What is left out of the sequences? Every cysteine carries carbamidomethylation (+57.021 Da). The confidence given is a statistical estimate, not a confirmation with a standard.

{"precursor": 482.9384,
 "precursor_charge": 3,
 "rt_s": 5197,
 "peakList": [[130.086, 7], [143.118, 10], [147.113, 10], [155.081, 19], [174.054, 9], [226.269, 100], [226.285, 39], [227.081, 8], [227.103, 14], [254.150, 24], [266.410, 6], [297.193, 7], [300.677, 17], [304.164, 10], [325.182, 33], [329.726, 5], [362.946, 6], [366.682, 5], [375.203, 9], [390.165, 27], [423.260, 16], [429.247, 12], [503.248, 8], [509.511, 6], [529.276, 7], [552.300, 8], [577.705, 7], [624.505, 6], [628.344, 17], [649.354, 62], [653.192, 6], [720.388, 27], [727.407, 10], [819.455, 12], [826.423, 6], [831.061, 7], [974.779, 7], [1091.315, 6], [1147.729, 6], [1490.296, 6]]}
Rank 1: LW[+3.9949]APGVVAPEYLK (confidence 0.90)
Mods: oxidation to kynurenine on W2
Molecular formula: C70H107N15O18
Calculated monoisotopic mass: 1445.7919 Da
Explained intensity: 47%
Backbone bonds with an ion: 9 of 12
Peak identities: 130.086 = y(1)-NH3, 147.113 = y(1), 254.150 = PGV internal, 304.164 = b(2), 325.182 = y(5)^2, 375.203 = b(3), 390.165 = PEY internal, 423.260 = y(3), 503.248 = PEYL internal, 529.276 = b(5), 552.300 = y(4), 628.344 = b(6), 649.354 = y(5), 720.388 = y(6), 727.407 = b(7), 819.455 = y(7)

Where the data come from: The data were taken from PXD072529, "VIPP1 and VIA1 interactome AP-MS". The study's record names Synechocystis sp. PCC 6803 and Chlamydomonas reinhardtii. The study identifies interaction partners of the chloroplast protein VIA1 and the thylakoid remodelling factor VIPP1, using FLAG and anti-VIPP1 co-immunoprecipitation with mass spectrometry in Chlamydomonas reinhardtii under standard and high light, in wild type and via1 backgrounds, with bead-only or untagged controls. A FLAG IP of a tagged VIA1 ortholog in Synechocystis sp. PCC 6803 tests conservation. Digested with trypsin. Peptide fragmentation: HCD.